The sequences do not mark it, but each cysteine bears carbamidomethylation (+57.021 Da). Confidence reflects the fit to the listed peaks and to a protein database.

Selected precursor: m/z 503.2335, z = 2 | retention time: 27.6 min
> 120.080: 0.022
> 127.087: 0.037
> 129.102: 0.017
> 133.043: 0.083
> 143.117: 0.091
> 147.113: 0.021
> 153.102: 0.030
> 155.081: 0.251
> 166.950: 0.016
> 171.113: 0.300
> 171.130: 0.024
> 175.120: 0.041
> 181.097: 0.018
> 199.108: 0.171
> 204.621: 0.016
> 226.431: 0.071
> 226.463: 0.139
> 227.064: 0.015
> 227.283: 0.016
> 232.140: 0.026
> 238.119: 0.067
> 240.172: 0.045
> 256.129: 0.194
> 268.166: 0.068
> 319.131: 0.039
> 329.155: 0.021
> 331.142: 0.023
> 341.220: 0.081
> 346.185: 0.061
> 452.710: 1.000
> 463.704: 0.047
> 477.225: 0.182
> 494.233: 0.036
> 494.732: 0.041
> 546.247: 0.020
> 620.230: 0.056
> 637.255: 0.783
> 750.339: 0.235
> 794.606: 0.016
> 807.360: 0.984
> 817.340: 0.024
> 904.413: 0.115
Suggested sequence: TPGICMNGR
Assignment confidence: firm
Molecular formula: C39H68N14O13S2
Monoisotopic mass: 1004.4532 Da
Mass error: -0.7 ppm
Backbone bonds with an ion: 8 of 8
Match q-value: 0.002
Organism: Homo sapiens
Specificity: one end was not made by the enzyme
Residues the ladder does not order: none
Explained peaks:
ion	m/z
y1	175.120
y2	232.140
y3	346.185
y4	477.225
y5	637.255
y5^2	319.131
y6	750.339
y7	807.360
y8	904.413
y8^2	452.710
b2	199.108
b3	256.129
y3-NH3	329.155
y5-NH3	620.230
b2-H2O	181.097
b3-H2O	238.119
a2	171.113
parent-H2O^2	494.233
int. PG-CO	127.087
int. PG	155.081
int. PGI	268.166
int. GIC	331.142
C(cam) immonium	133.043
parent-H2O^2+i	494.732

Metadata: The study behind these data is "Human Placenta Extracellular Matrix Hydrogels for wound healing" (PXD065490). The sample is from Homo sapiens. The sample: material: decellularized placental extracellular matrix. Protein digestion was performed with trypsin. Analysis was carried out on Orbitrap Exploris 480.